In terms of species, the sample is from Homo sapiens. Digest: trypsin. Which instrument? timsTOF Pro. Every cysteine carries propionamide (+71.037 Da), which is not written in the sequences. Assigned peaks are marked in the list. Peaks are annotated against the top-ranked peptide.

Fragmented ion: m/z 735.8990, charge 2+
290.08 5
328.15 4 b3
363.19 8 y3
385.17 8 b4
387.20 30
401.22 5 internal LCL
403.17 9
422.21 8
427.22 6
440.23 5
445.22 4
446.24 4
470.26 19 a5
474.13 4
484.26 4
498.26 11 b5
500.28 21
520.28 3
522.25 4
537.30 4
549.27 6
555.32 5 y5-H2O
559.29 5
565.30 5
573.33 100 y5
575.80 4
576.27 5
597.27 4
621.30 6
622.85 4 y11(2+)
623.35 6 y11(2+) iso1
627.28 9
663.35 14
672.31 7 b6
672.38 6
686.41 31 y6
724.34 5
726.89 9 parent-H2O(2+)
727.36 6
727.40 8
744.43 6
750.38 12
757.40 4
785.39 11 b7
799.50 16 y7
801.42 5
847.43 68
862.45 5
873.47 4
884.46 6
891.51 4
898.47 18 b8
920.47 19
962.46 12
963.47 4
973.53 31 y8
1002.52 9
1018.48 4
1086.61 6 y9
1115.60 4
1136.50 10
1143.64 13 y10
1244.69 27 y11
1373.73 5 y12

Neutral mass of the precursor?
1469.783 Da, calculated as (m/z − 1.00728) × 2.

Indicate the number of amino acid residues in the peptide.
Number of residues: 13.

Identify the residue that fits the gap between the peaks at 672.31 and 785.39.
The gap is 113.08, which matches leucine or isoleucine (L/I), residue mass 113.08.

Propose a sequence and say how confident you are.
#1 PETGLCLLPLTDK | 99%

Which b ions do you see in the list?
b3, b4, b5, b6, b7 and b8.